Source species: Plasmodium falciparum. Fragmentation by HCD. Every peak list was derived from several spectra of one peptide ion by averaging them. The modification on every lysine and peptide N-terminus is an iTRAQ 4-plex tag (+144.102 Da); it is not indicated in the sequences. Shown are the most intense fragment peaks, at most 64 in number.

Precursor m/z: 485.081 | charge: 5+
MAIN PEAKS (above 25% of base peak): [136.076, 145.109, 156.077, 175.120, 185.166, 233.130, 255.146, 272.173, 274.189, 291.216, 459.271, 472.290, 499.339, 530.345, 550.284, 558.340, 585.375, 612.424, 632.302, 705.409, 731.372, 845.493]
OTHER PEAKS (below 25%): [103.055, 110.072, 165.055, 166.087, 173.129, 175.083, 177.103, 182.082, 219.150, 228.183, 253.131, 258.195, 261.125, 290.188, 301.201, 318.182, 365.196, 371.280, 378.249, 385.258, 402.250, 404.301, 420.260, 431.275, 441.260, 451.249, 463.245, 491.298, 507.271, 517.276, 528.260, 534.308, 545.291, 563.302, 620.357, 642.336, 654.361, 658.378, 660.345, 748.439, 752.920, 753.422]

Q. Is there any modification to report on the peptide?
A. No, nothing to report.

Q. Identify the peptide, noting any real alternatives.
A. LSNVFVIGDNTKPYISLPR
Confidence in the match: 0.99

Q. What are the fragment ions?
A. 558.34 -> b4+; 459.27 -> b3+; 472.29 -> y4+; 136.08 -> immonium Y; 272.17 -> y2+; 175.12 -> y1+; 145.11 -> cleaved tag; 845.49 -> y7+; 705.41 -> b5+; 255.15 -> y2-NH3+; 233.13 -> internal-PY-CO; 530.35 -> a4+; 585.38 -> y5+; 258.20 -> b1+; 261.13 -> internal-PY; 658.38 -> y10-NH3++; 753.42 -> y12++ isotope; 752.92 -> y12++; 748.44 -> y6+; 385.26 -> y3+; 431.28 -> a3+; 441.26 -> b3-H2O+

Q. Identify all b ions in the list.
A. b1, b3, b4 and b5.